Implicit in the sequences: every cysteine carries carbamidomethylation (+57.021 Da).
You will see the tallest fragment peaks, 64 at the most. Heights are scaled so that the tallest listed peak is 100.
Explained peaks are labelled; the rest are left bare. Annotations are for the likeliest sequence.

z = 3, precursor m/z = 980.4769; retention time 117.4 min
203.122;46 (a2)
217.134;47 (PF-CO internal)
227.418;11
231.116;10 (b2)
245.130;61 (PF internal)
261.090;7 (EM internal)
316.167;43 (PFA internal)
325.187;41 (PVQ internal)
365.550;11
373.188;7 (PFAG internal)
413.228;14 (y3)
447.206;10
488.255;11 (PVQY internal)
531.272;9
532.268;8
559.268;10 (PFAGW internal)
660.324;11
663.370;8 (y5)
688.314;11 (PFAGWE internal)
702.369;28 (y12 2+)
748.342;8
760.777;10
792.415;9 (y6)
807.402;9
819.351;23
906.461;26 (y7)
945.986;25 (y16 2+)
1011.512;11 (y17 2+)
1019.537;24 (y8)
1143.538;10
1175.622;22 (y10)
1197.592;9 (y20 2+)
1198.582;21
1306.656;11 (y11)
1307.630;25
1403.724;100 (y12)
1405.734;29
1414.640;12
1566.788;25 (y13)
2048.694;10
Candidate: MVPFAGWEMPVQYPMGVLNEHLHTR
Match confidence: very high, 99%
Modified residues: none
Elemental formula: C134H199N35O34S3
Mass error: +0.3 ppm
Matched intensity: 74%
Bond coverage: 13 of 24
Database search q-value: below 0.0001
Protein: aminomethyltransferase (Pden_2348, A1B4J4)
Protein positions: 20-44
Observed mass: 2938.409 Da
Order not fixed by the main ion series: M1-V2, P3-A5, G6-E8, P10-Q12, G16-V17, H21-L22, H23-R25

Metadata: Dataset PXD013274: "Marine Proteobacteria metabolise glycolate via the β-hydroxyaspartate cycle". Material from Paracoccus denitrificans PD1222 was analysed. Experimental condition: strain: PD1222; material: cells; time: mid-exponential phase; extract: SDS lysate, tryptic peptides (SP3). Peptides were produced with trypsin as the protease. Instrument of acquisition: Q Exactive.